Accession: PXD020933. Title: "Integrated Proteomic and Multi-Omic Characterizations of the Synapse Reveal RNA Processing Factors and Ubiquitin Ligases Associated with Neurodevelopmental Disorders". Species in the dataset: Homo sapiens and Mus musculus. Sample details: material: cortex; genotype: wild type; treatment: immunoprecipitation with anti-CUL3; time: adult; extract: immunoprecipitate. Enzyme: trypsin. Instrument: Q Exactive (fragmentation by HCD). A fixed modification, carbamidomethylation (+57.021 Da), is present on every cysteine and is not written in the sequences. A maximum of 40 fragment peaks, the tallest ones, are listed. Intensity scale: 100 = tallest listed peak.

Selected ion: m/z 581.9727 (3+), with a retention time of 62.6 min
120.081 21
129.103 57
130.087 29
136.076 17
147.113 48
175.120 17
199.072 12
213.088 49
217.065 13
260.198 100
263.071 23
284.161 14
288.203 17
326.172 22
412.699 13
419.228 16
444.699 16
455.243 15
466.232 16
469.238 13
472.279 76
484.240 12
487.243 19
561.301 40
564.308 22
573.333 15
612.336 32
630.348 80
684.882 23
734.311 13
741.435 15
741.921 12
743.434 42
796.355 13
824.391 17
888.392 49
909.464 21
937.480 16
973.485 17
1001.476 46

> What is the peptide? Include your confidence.
M[+15.9949]DIDRSPGLLGTPDLK
Certainty: 99%

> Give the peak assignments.
y1-H2O at 129.103 | y1-NH3 at 130.087 | y1 at 147.113 | b2-CH4SO at 199.072 | int(PD) at 213.088 | y2 at 260.198 | b2 at 263.071 | int(PDL) at 326.172 | b8++ at 444.699 | y4 at 472.279 | y5 at 573.333 | y6-H2O at 612.336 | y6 at 630.348 | y13++ at 684.882 | b6 at 734.311 | y7 at 743.434 | b8-CH4SO at 824.391 | b8 at 888.392 | b9-CH4SO at 937.480 | a9 at 973.485 | b9 at 1001.476

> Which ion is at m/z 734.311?
The identity of the m/z 734.311 peak is b6: the first 6 residues (MDIDRS), charge 1+.